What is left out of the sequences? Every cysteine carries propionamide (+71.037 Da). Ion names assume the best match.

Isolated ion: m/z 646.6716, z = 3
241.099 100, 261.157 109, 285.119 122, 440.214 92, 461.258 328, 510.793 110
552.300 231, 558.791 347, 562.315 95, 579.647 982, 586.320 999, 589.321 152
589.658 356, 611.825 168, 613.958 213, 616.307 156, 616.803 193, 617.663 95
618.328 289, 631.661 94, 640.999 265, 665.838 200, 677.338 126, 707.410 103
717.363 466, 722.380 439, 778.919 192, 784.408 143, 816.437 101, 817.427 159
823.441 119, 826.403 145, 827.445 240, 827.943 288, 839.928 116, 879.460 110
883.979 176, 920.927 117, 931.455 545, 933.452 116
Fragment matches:
261.157,y2 +NK
586.320,y5 +PEV
717.363,y6 +M
816.437,y7 +V
931.455,y8 +D
558.791,y10++ +GK
616.307,y11++ +D
665.838,y12++ +V
722.380,y13++ +L
778.919,y14++ +I
827.445,y15++ +P
579.647,y16+++ +T[Dehydrated]
617.663,y17+++ +N
285.119,b3 +SNT[Dehydrated]
707.410,b7
879.460,b9 +DG
640.999,precursor-NH3+++
440.214,PEVN internal
827.943,y15++ M+1
Peptide matches: {"SNT[Dehydrated]PILVDGKDVMPEVNK": "50%", "S[Dehydrated]NTPILVDGKDVMPEVNK": "35%"}
The peaks do not settle the modification site.
From protein: Glucose-6-phosphate isomerase (GPI, P06744) | Position in protein: 107-124 | Organism: Homo sapiens | Precursor neutral mass: 1936.993 Da

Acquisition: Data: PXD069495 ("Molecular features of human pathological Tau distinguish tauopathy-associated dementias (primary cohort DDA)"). The sample comes from Homo sapiens. Experimental condition: material: cerebral cortex; clinical group: chronic traumatic encephalopathy; extract: sarkosyl-insoluble fraction. The sample was digested using trypsin. Acquisition was done on timsTOF Pro.